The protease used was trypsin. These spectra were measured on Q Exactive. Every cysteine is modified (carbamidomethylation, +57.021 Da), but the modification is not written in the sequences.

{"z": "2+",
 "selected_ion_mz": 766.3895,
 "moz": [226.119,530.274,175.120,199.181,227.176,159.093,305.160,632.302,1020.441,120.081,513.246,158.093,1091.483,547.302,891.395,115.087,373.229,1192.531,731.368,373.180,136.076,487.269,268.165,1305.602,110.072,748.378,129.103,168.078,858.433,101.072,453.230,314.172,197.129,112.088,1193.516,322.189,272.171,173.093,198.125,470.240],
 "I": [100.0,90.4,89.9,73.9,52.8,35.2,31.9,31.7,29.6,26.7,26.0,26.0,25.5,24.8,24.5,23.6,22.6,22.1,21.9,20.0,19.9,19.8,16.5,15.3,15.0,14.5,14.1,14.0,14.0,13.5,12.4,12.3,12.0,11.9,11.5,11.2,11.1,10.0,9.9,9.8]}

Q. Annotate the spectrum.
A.
m/z 175.120: y1 +R
m/z 272.171: y2 +P
m/z 632.302: y6
m/z 731.368: y7 +V
m/z 891.395: y8 +C
m/z 1020.441: y9 +E
m/z 1091.483: y10 +A
m/z 1192.531: y11 +T
m/z 1305.602: y12 +L
m/z 227.176: b2 +LI
m/z 158.093: y1-NH3
m/z 470.240: y4-H2O
m/z 199.181: a2
m/z 173.093: internal-TA
m/z 112.088: imm(R-NH3)

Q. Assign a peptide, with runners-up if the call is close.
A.
1. LILTAECVGSDTPR - confident

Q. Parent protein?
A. AMP-dependent synthetase/ligase domain-containing protein (NCU01170, Q1K863), residues 451 to 464.

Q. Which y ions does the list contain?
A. y1, y2, y6, y7, y8, y9, y10, y11 and y12.